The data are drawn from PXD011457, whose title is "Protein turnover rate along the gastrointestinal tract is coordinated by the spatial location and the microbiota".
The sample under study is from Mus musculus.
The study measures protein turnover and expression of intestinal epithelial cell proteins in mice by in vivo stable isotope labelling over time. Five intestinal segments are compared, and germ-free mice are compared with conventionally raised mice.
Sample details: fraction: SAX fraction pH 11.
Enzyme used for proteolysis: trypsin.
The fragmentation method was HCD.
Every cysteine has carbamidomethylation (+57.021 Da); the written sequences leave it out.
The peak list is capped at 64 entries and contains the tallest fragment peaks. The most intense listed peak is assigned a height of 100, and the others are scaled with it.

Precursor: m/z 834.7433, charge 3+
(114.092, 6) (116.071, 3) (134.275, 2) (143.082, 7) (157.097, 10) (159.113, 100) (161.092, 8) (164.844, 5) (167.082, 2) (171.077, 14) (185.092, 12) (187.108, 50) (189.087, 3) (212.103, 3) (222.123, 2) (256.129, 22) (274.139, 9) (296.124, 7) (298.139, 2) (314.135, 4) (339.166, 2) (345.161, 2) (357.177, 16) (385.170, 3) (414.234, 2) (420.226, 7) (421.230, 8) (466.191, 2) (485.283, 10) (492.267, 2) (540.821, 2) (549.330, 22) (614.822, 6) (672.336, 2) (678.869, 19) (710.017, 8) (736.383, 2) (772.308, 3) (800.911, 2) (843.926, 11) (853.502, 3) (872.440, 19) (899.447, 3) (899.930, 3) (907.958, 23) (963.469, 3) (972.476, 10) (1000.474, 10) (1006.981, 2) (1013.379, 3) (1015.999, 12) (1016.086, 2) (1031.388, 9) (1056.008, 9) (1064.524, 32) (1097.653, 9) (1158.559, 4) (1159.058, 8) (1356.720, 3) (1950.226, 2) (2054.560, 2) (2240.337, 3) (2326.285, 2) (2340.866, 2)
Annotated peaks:
1097.653 y11
549.330 y11^2
678.869 y14^2 +SGD
736.383 y15^2 +D
843.926 y17^2 +SQ
872.440 y18^2 +G
907.958 y19^2 +A
972.476 y20^2 +E
1015.999 y21^2 +S
1064.524 y22^2 +P
1158.559 y24^2 +ST
187.108 b2 +SV
274.139 b3 +S
853.502 y8-17
540.821 y11-17^2
899.447 y19-17^2
963.469 y20-18^2
1006.981 y21-18^2
1056.008 y22-17^2
256.129 b3-18
357.177 b4-18
159.113 a2
157.097 internal-VG
161.092 internal-ST-28
167.082 internal-PS-18
171.077 internal-ST-18
185.092 internal-PS
189.087 internal-ST
296.124 internal-PSE-18
314.135 internal-PSE
385.170 internal-PSEA
1159.058 y24^2 13C
Likeliest peptide: SVSTPSEAGSQDSGDGAVGSRRGPIK (90%)
Mass error: -1.0 ppm | Bond coverage: 11 of 25 | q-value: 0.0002 | Protein: Cytoplasmic dynein 1 intermediate chain 2 (Dync1i2, O88487) | Observed mass: 2501.208 Da | Residues whose order the peaks leave open: S1-V2, S10-Q11, S13-D15, G16-K26